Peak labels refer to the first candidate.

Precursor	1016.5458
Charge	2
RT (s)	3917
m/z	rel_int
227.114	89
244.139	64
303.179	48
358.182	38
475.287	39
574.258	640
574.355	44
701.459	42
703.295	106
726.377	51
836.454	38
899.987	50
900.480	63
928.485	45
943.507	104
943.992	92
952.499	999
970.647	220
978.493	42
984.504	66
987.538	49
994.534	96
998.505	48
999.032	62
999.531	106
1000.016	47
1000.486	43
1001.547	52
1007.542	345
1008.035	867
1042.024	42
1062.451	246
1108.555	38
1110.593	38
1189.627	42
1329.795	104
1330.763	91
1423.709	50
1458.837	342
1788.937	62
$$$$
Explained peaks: 475.287 -> y4; 701.459 -> y6 +IL; 970.647 -> y8 +LR; 1329.795 -> y11 +MVE; 1458.837 -> y12 +E; 1788.937 -> y15 +NTD; 244.139 -> b2 +SR; 358.182 -> b3 +N; 574.258 -> b5 +TD; 703.295 -> b6 +E; 1062.451 -> b9 +MVE; 899.987 -> b15^2+; 943.507 -> b16^2+ +S; 227.114 -> b2-17; 1007.542 -> p-18^2+; 1008.035 -> p-17^2+
Leading candidate: SRNTDEMVELRILLQSK
Match confidence: very strong
Alternatives: none close
Mods: none
Chemical formula: C85H150N26O29S
Theoretical neutral mass: 2031.0783 Da
Precursor mass error: -0.6 ppm
Intensity explained: 59%
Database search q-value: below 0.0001
Protein: Heterogeneous nuclear ribonucleoprotein K (Hnrnpk, P61979)
Observed mass: 2031.077 Da

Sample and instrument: Organism of origin: Mus musculus. Peptides were produced with trypsin as the protease. Instrument: Q Exactive HF-X; fragmentation: HCD.